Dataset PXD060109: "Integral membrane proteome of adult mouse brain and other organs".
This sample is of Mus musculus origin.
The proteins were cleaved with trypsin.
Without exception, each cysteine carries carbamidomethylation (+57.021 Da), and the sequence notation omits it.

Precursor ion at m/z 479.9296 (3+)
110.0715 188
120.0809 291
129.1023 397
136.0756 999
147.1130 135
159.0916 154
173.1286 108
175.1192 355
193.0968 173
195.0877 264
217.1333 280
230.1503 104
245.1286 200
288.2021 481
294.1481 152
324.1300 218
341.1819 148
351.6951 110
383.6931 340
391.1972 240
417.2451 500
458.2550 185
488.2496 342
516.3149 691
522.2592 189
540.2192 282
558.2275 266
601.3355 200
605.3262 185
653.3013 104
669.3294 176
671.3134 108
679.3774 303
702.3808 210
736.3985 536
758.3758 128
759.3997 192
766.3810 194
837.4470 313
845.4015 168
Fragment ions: 175.1192 -> y1+, 288.2021 -> y2+, 417.2451 -> y3+, 516.3149 -> y4+, 679.3774 -> y5+, 736.3985 -> y6+, 837.4470 -> y7+, 391.1972 -> b3+, 488.2496 -> b4+, 601.3355 -> b5+, 702.3808 -> b6+, 351.6951 -> b6++, 759.3997 -> b7+, 217.1333 -> internal FP-CO, 245.1286 -> internal FP, 120.0809 -> Imm-F, 136.0756 -> Imm-Y
Peptide candidates:
#1 KDFPLTGYVELR | high
Modified residues: none; Share of listed intensity explained: 59%; Cleavages seen: 9 of 11; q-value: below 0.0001; Source protein: NADH dehydrogenase [ubiquinone] iron-sulfur protein 3, mitochondrial (Ndufs3, Q9DCT2); Residues: 199-210; Organism: Mus musculus; Residues the ladder does not order: K1-F3
Probable co-eluting peptide: GHEFSIPFVEM[Oxidation]K [z=3] - 147.1130 -> y1+, 195.0877 -> b2+, 294.1481 -> y2+, 324.1300 -> b3+, 522.2592 -> y4+, 558.2275 -> b5+, 669.3294 -> y5+, 671.3134 -> b6+, 766.3810 -> y6+